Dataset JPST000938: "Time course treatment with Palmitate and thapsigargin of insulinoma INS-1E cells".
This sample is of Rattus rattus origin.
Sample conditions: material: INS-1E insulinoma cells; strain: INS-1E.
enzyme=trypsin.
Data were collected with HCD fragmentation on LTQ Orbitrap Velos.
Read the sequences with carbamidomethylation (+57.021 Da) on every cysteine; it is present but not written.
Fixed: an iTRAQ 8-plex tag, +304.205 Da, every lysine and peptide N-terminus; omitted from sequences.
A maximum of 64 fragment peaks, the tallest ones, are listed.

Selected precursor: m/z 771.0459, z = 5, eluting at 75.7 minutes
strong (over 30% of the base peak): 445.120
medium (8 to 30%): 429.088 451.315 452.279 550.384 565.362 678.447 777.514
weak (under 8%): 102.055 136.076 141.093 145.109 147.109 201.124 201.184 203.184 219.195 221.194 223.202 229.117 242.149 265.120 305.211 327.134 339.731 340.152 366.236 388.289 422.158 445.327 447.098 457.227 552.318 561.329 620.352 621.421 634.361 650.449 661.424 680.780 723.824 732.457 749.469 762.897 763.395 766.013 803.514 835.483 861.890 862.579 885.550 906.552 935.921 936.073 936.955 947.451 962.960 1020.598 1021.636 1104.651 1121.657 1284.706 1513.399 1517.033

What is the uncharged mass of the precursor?
Subtract 1.00728 from the m/z and multiply the result by 5: 3850.193 Da.

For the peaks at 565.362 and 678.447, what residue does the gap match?
The distance between the peaks is 113.085, which fits the residue mass of leucine or isoleucine (L/I), 113.084.

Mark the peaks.
y1 451.315
y2 550.384
y3 621.421
y24(5+) 680.780
b1 452.279
b2 565.362
b3 678.447
b4 777.514
b5 906.552
b6 1020.598
b8 1284.706
y4-NH3 732.457
a3 650.449
YEE internal 422.158
EEVV internal 457.227
KDI internal 661.424
imm. E 102.055
imm. Y 136.076
cleaved tag 305.211

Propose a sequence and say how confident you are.
FILVENTYEEVVLQTVM(+15.99)KDILQAVK
Reliability: firm, 99%
Runners-up: none in contention